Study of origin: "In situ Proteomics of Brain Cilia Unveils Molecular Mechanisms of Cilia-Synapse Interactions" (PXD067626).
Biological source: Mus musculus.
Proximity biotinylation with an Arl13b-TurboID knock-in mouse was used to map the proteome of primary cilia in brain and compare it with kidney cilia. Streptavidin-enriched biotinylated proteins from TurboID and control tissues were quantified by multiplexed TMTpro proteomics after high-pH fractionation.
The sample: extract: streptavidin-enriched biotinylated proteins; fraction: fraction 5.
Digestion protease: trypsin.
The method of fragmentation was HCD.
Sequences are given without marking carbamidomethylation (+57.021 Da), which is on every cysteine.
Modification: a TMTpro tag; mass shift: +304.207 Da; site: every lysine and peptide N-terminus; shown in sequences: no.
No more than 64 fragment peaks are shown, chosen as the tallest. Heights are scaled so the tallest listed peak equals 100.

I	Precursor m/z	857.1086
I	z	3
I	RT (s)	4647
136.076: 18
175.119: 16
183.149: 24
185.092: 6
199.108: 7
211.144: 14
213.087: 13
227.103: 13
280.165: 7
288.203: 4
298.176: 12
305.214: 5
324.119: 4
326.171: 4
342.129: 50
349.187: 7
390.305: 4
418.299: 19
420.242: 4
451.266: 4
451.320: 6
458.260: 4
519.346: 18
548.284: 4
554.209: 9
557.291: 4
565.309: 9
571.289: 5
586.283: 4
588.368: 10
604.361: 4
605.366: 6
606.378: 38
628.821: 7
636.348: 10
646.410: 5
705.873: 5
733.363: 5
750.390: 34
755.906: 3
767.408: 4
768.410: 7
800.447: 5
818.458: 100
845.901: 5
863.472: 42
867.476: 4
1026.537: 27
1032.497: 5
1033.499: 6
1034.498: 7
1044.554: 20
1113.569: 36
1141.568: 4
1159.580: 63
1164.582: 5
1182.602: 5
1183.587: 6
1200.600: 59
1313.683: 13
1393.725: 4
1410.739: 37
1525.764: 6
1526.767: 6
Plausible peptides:
1) LTSPDPEDPLSSYINANYIR (99%)
PTMs: only the fixed ones; Precursor mass error: +0.3 ppm; Intensity explained: 88%; Backbone bonds with an ion: 17 of 19; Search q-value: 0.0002; Source protein: Tyrosine-protein phosphatase non-receptor type 5 (Ptpn5, P54830); Protein's organism: Mus musculus; Order not fixed by the main ion series: P4-D5, P6-E7
Peak assignments: 175.119 y1+ | 288.203 y2+ | 451.266 y3+ | 565.309 y4+ | 636.348 y5+ | 750.390 y6+ | 863.472 y7+ | 1026.537 y8+ | 1113.569 y9+ | 557.291 y9++ | 1200.600 y10+ | 1313.683 y11+ | 1410.739 y12+ | 705.873 y12++ | 1525.764 y13+ | 418.299 b1+ | 519.346 b2+ | 606.378 b3+ | 818.458 b5+ | 1044.554 b7+ | 1159.580 b8+ | 548.284 y4-NH3+ | 733.363 y6-NH3+ | 588.368 b3-H2O+ | 800.447 b5-H2O+ | 1141.568 b8-H2O+ | 390.305 a1+ | 183.149 int(PL-CO) | 185.092 int(SP) | 199.108 int(PE-CO) | 211.144 int(PL) | 213.087 int(PD) | 227.103 int(PE) | 280.165 int(PLS-H2O) | 298.176 int(PLS) | 324.119 int(DPE-H2O) | 326.171 int(DPL) | 342.129 int(DPE) | 554.209 int(PDPED) | 136.076 imm. Y | 305.214 whole tag | 1526.767 y13+ iso1